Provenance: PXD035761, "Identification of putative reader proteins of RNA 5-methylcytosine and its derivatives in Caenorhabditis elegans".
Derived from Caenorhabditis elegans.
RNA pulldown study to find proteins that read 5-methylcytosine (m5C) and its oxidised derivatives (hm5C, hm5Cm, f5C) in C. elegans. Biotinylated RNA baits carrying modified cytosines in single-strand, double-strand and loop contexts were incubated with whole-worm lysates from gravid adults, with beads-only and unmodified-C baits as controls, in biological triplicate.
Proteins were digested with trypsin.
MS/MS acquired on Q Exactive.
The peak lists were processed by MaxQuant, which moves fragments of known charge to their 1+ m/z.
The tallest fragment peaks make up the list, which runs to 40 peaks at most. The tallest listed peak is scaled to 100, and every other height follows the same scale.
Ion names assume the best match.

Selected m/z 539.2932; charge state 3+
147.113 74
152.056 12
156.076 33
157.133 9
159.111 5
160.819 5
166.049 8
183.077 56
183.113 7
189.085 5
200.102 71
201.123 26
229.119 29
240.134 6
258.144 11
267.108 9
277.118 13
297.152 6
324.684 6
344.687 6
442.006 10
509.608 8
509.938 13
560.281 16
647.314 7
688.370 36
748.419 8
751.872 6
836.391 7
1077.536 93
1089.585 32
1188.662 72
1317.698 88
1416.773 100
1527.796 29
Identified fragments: 147.11 y1 +K, 1089.59 y9, 1188.66 y10 +V, 1317.70 y11 +E, 1416.77 y12 +V, 200.10 b2 +AQ, 258.14 y2-18, 1527.80 y13-17, 183.08 b2-17, 201.12 internal VE-28, 229.12 internal VE
Proposed sequence: AQVEVSQIRSEIEK
Match probability: 90%
Molecular formula: C68H118N20O25 | Monoisotopic mass: 1614.8577 Da | Intensity explained: 64% | Bond coverage: 5 of 13 | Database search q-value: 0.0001 | Organism: Caenorhabditis elegans | Observed mass: 1614.858 Da | Residues the ladder does not order: A1-Q2, S6-E13